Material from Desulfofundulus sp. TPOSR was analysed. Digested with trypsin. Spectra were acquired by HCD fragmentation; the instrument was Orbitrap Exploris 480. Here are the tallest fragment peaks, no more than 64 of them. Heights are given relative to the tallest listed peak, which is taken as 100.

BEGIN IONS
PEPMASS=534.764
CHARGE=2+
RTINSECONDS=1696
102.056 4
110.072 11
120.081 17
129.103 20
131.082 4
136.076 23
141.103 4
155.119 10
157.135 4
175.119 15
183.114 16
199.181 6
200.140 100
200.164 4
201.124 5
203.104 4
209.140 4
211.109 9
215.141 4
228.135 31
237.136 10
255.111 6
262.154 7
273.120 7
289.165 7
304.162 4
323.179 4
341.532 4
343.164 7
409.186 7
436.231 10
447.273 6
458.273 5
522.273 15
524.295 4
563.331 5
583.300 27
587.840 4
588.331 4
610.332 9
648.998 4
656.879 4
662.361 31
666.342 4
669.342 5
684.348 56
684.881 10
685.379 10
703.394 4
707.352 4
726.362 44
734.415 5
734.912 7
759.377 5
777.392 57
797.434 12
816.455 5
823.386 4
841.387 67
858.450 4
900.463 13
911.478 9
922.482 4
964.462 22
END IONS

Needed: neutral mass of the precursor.
Subtract 1.00728 from the m/z and multiply the result by 2: 1067.513 Da.

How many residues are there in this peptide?
Residues: 9.

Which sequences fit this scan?
NLDGFLM(+15.99)SR
Assignment confidence: firm, 99%

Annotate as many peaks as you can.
{"y(1)": 175.119, "y(2)": 262.154, "y(3)": 409.186, "y(4)": 522.273, "y(5)": 669.342, "y(6)": 726.362, "y(7)": 841.387, "b(2)": 228.135, "b(3)": 343.164, "y(4)-CH4SO": 458.273, "y(6)-CH4SO": 662.361, "y(7)-CH4SO": 777.392, "y(7)-H2O": 823.386, "b(2)-NH3": 211.109, "a(2)": 200.140, "F immonium": 120.081}

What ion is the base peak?
You are looking at a(2) at m/z 200.140, which corresponds to the first 2 residues (NL), charge 1+, minus CO.

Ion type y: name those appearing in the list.
y1, y2, y3, y4, y5, y6 and y7.

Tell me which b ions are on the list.
b2 and b3.